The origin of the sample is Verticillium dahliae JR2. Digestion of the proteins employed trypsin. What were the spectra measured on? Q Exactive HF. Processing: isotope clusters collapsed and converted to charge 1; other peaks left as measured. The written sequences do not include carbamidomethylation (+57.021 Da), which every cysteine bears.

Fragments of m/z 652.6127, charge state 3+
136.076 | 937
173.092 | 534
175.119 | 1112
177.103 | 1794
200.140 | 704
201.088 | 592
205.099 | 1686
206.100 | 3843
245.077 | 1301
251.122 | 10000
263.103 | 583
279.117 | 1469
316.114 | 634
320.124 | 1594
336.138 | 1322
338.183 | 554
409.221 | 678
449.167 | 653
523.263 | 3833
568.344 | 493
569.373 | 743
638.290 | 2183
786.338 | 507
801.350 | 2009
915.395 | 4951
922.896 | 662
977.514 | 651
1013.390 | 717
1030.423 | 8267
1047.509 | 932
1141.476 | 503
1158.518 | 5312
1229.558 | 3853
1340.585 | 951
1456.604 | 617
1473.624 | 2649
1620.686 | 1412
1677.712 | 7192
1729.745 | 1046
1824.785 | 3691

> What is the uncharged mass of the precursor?
The neutral mass is 1954.816 Da, from (m/z − 1.00728) × 3.

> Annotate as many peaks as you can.
y1+ 175.119, y2+ 338.183, y3+ 409.221, y4+ 523.263, y5+ 638.290, y6+ 801.350, y7+ 915.395, y8+ 1030.423, y9+ 1158.518, y10+ 1229.558, y12+ 1473.624, y13+ 1620.686, y14+ 1677.712, y15+ 1824.785, b2+ 279.117, b3+ 336.138, y8-NH3+ 1013.390, y11-H2O+ 1340.585, y12-NH3+ 1456.604, a2+ 251.122, internal EA-CO 173.092, internal FG-CO 177.103, internal AK 200.140, internal EA 201.088, internal FG 205.099, internal DE 245.077, internal FD 263.103, internal DEA 316.114, internal GFD 320.124, internal GFDE 449.167, imm Y 136.076

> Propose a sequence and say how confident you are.
MFGFDEAKDNYDNAYR
Est. probability: 99%

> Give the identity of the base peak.
The m/z 251.122 peak is a2+, meaning the first 2 residues (MF), charge 1+, minus CO.

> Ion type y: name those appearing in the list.
y1, y2, y3, y4, y5, y6, y7, y8, y9, y10, y12, y13, y14 and y15.